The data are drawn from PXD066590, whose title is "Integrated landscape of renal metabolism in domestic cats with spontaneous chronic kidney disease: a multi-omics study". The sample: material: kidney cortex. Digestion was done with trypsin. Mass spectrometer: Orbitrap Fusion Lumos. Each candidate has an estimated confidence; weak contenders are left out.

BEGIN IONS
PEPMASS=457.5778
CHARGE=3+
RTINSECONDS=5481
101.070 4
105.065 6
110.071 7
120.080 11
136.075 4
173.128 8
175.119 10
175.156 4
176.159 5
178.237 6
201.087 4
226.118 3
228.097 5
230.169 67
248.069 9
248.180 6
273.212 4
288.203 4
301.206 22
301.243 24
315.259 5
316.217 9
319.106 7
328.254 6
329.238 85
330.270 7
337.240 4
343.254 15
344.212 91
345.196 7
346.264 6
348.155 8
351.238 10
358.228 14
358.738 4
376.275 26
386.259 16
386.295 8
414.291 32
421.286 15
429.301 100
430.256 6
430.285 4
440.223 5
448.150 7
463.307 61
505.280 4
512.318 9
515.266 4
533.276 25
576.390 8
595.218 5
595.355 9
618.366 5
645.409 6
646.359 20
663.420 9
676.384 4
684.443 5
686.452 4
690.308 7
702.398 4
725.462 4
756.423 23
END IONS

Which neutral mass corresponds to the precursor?
The expression (m/z − 1.00728) × 3 evaluates to 1369.712 Da.

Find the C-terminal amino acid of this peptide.
The residue is lysine (K).

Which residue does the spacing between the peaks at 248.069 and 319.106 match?
Between the peaks lies a gap of 71.037, matching alanine (A), for which the residue mass is 71.037.

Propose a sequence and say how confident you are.
SC[Carbamidomethyl]AEFLSLSK[TMT6plex] 0.99

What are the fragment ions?
immonium F (120.080) | whole tag (230.169) | b2 (248.069) | b3 (319.106) | y1 (376.275) | b4 (448.150) | y2 (463.307) | y3 (576.390) | b5 (595.218) | y4-H2O (645.409) | y4 (663.420)

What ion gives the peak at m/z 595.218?
mz=595.218; ion=b5; description=the first 5 residues (SCAEF), charge 1+